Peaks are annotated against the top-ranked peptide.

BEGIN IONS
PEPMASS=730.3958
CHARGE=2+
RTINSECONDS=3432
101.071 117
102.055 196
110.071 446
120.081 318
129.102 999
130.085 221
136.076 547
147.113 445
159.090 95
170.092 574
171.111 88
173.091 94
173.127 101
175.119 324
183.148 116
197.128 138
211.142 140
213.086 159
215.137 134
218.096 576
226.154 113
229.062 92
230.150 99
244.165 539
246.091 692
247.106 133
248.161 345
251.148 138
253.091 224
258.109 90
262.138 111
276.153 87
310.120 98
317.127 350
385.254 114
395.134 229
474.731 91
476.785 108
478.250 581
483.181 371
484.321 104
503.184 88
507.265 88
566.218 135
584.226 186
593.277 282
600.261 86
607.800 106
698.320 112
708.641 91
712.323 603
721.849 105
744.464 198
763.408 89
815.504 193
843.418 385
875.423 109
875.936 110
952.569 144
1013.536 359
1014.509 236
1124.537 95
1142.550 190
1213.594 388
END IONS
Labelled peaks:
- immonium H, 110.071
- immonium F, 120.081
- immonium Y, 136.076
- y_1, 175.119
- a_2, 310.120
- y_3, 385.254
- b_3, 395.134
- y_8^2, 476.785
- y_4, 484.321
- y_6, 744.464
- y_7, 815.504
- y_8, 952.569
What it could be:
1. C[Propionamide]YGLHAFIVPIR [99%]
Modifications: propionamide on C1 | Monoisotopic mass: 1458.7806 Da | Intensity explained: 19% | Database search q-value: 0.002 | Source protein: Peroxisomal acyl-coenzyme A oxidase 1 (ACOX1, Q3SZP5) | Taxon: Bos taurus

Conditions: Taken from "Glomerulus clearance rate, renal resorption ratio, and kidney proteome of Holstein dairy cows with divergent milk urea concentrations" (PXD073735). Sample species: Bos taurus. Sample details: strain: German Holstein; material: kidney cortex and medulla; medium: total mixed ration, 15% crude protein. The protease here was trypsin. These spectra were measured on Q Exactive HF.